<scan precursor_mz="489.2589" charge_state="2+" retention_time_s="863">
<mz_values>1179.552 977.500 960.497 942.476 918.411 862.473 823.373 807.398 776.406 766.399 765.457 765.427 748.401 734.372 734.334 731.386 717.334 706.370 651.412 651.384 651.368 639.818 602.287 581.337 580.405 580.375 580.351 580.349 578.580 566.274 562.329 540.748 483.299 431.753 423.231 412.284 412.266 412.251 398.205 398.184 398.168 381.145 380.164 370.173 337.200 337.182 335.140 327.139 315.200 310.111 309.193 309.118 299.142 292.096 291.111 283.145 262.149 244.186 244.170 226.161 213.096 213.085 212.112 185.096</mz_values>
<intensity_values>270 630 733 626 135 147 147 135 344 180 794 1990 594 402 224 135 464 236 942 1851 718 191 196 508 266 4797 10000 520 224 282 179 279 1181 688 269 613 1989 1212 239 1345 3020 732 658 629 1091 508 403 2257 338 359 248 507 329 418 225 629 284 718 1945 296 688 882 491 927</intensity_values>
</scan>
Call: DPNAPAPAPK
Certainty: 0.99
PTMs: none | Intensity explained: 43% | Residues the ladder does not order: P9-K10
Fragment ions: a2 (185.096) | b2 (213.085) | y2 (244.170) | PNA internal (283.145) | a3 (299.142) | b3-H2O (309.118) | b3-NH3 (310.111) | y3 (315.200) | b3 (327.139) | APAP internal (337.182) | a4 (370.173) | b4-H2O (380.164) | b4-NH3 (381.145) | b4 (398.168) | y4 (412.251) | y9-NH3^2 (423.231) | y9^2 (431.753) | y5 (483.299) | b6 (566.274) | y6 (580.349) | y7 (651.384) | b8-NH3 (717.334) | b8 (734.334) | y8-NH3 (748.401) | y8 (765.427) | y9 (862.473) | precursor (977.500)

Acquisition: The study's record names Arabidopsis thaliana and Zea mays. Protease used: trypsin. Acquired on TripleTOF 5600.